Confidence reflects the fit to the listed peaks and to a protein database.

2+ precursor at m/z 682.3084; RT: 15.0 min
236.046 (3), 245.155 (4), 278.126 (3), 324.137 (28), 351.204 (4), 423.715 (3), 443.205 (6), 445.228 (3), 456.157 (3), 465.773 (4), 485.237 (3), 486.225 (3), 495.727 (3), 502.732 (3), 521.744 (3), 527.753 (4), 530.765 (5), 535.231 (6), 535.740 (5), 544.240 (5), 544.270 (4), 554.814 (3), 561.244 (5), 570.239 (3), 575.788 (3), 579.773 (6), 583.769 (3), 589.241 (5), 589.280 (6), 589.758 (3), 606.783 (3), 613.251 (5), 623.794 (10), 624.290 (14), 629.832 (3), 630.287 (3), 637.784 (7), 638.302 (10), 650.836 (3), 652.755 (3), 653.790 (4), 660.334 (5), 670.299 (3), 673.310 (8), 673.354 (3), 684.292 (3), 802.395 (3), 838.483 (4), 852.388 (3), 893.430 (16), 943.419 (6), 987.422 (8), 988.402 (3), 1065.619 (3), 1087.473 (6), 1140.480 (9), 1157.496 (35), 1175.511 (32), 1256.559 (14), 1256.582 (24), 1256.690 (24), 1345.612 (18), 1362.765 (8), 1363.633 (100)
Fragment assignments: 1157.496 is b10-H2O; 1175.511 is b10; 324.137 is b3; 893.430 is y8; 1256.559 is b11-H2O; 673.310 is prec-H2O++; 987.422 is b8; 637.784 is b11++; 589.280 is y10++; 535.740 is b9-H2O++
Leading candidate: EGHFAREC[+57.0215]TSVA, probable
PTMs: carbamidomethylation on C8 | Monoisotopic mass: 1362.5986 Da | Precursor mass error: +2.6 ppm | Intensity explained: 29% | Order not fixed by the main ion series: E1-G2, A5-C8, T9-S10

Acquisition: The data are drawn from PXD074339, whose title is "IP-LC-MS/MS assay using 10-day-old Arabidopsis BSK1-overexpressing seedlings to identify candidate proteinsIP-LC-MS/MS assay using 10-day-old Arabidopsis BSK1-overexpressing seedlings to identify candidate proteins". organism=Arabidopsis thaliana. Recorded for this sample: material: seedlings; time: 10 days; extract: anti-GFP immunoprecipitation. The proteins had been digested by trypsin. Acquisition: CID on timsTOF Pro.